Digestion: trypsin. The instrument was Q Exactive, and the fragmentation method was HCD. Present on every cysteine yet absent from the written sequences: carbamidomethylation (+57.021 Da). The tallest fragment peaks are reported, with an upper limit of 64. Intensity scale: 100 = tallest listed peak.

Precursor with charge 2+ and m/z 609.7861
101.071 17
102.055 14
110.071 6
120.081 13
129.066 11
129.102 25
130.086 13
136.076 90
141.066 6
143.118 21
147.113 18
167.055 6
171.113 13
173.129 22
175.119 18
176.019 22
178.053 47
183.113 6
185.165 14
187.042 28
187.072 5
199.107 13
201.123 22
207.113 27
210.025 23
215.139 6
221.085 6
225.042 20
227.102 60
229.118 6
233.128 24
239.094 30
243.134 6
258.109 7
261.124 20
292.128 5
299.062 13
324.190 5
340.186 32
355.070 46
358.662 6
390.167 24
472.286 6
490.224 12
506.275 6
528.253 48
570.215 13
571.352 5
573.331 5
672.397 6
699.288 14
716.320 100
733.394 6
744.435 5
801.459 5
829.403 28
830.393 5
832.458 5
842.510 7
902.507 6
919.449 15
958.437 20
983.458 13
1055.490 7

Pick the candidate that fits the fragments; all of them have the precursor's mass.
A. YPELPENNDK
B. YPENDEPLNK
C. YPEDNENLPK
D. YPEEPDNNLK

A. The matched b and y ions number 10 for A, 7 for B, 7 for C and 7 for D.

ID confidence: 0.99
Ion assignments:
ion	m/z
imm(E)	102.055
y1-H2O	129.102
y1-NH3	130.086
imm(Y)	136.076
y1	147.113
a2	233.128
b2	261.124
int PEL	340.186
y6²⁺	358.662
b3	390.167
y4	490.224
y9²⁺	528.253
int PENND	570.215
y6-NH3	699.288
y6	716.320
y7	829.403
y8	958.437
y9	1055.490